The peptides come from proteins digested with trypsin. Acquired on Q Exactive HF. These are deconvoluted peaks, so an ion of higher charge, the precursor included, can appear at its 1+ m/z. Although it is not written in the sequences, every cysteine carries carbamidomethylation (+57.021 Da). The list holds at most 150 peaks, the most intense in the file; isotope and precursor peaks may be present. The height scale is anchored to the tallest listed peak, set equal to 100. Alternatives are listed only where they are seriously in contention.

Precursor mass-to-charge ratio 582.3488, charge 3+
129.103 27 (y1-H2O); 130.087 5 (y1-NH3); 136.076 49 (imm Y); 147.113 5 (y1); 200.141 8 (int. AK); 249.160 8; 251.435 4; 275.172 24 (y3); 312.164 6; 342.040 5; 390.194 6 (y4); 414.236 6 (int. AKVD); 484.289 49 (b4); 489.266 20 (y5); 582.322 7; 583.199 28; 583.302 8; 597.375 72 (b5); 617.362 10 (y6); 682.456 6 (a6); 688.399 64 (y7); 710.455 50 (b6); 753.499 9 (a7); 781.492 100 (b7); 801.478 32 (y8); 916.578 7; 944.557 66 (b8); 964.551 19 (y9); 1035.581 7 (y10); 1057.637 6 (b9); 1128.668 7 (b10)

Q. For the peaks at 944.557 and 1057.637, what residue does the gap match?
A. Gap 113.080: leucine or isoleucine (L/I), residue mass 113.084.

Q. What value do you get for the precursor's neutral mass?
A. The m/z less the proton mass (1.00728), all multiplied by 3, is 1744.025 Da.

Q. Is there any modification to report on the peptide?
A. No, nothing to report.

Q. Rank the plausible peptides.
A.
  RVLDLLAYIAKVDAGK	confident, 99%

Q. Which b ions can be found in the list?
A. b4, b5, b6, b7, b8, b9 and b10.

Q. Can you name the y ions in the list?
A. y1, y3, y4, y5, y6, y7, y8, y9 and y10.

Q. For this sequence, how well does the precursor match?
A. The mass error is -0.1 ppm, as the calculated m/z is 582.3488.